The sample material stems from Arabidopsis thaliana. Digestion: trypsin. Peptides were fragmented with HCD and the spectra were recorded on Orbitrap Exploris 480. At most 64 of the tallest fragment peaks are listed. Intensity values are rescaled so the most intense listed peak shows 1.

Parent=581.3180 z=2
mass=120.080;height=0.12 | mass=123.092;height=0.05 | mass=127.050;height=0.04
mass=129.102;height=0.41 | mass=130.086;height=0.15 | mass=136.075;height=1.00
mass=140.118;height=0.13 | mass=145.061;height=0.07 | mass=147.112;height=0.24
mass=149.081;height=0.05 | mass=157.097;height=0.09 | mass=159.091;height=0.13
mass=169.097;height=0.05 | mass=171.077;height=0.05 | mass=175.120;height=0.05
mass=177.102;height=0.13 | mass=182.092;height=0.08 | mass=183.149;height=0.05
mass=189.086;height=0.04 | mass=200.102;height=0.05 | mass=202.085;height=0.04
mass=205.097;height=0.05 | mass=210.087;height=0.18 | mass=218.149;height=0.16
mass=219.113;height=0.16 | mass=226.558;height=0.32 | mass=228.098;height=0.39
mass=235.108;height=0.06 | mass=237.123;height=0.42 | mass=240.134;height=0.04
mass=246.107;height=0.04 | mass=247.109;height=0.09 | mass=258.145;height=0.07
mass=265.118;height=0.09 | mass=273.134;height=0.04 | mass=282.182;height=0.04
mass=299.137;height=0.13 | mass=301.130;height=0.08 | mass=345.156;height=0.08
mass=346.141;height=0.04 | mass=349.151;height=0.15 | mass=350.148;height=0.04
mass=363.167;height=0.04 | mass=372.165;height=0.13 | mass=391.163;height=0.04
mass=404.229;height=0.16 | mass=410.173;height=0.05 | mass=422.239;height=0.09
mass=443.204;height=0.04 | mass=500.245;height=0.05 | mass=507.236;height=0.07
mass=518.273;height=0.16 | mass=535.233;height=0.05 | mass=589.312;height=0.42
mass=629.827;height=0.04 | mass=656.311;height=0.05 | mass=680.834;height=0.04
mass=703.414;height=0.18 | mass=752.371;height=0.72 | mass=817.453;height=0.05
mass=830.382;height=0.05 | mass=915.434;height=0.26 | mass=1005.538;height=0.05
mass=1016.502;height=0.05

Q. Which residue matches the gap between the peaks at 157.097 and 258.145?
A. Gap: 101.048 | Match: threonine (T) | Residue mass: 101.048

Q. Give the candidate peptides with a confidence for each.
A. GVTSNPAIFQK [secure, 99%]

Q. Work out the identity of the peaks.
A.
120.080 → imm. F
129.102 → a2
130.086 → y1-NH3
147.112 → y1
157.097 → b2
240.134 → b3-H2O
258.145 → b3
404.229 → y3-H2O
422.239 → y3
703.414 → y6
817.453 → y7
1005.538 → y9

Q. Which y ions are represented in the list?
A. y1, y3, y6, y7 and y9.

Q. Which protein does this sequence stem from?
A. Transaldolase (AN1_LOCUS22108, A0A654G0W2), residues 110 to 120; it is shared, with other genes numbering 1.

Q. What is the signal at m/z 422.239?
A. m/z 422.239 is identified as y3, representing the last 3 residues (FQK), charge 1+.

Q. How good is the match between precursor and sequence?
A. The theoretical value, m/z 581.3168, yields a relative error of +2.1 ppm.